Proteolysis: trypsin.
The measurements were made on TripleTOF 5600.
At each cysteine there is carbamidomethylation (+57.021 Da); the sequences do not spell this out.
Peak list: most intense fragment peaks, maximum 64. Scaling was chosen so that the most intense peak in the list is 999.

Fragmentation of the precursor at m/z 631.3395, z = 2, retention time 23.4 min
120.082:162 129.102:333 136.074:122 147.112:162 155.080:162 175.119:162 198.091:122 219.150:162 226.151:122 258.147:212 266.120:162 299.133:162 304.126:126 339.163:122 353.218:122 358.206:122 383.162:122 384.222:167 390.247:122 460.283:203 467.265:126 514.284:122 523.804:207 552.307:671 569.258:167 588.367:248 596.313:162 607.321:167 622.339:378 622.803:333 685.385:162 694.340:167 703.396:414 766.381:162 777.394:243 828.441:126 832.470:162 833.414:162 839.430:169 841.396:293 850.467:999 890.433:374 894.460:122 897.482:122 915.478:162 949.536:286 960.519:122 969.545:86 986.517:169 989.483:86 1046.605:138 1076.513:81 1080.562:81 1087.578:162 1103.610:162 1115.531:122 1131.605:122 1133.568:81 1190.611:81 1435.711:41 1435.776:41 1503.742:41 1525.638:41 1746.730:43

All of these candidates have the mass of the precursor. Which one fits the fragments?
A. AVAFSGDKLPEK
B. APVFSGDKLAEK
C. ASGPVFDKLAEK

The peptide is ASGPVFDKLAEK (C).

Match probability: 0.99
What each peak is: 120.082 -> imm F, 129.102 -> y1-18, 147.112 -> y1, 155.080 -> internal GP, 198.091 -> b3-18, 258.147 -> y2-18, 460.283 -> y4, 523.804 -> y9^2, 552.307 -> y10^2, 588.367 -> y5, 622.339 -> parent-18^2, 685.385 -> y6-18, 703.396 -> y6, 832.470 -> y7-18, 850.467 -> y7, 897.482 -> b9-18, 915.478 -> b9, 949.536 -> y8, 986.517 -> b10, 1046.605 -> y9, 1103.610 -> y10